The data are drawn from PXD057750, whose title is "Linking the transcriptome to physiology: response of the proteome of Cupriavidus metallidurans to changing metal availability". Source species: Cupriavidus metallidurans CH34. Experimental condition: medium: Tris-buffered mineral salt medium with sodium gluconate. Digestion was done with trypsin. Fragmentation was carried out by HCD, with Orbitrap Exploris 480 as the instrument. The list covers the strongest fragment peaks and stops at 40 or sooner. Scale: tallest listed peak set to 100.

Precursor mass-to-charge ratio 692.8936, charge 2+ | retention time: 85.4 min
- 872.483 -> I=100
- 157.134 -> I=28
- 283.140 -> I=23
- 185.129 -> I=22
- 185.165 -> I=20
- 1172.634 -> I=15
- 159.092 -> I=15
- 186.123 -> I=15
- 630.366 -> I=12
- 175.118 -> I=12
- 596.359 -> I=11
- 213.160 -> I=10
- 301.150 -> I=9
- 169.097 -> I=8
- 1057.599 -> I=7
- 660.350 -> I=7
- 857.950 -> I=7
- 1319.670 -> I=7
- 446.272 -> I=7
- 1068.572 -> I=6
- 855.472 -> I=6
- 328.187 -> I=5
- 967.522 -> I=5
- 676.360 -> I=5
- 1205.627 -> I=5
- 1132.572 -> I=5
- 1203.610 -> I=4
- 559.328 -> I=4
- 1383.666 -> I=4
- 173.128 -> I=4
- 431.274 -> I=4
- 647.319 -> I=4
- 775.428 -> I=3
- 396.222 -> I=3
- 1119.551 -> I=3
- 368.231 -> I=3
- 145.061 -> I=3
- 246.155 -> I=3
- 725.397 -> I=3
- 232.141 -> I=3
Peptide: LVDGKPVTELGTR (prob. 99%)
Theoretical neutral mass: 1383.7722 Da
Matched intensity: 50%
Backbone bonds with an ion: 7 of 12
Protein's organism: Cupriavidus metallidurans
Precursor neutral mass: 1383.773 Da
Termini: one end was not made by the enzyme
Stretches of unproven order: L1-V2, G4-K5, T8-E9, L10-T12
Ion assignments: [(872.483, "y8"), (185.165, "a2"), (1172.634, "y11"), (186.123, "internal GK"), (175.118, "y1"), (213.160, "b2"), (301.150, "internal DGK"), (1057.599, "y10"), (446.272, "y4"), (328.187, "b3"), (676.360, "y6"), (775.428, "y7")]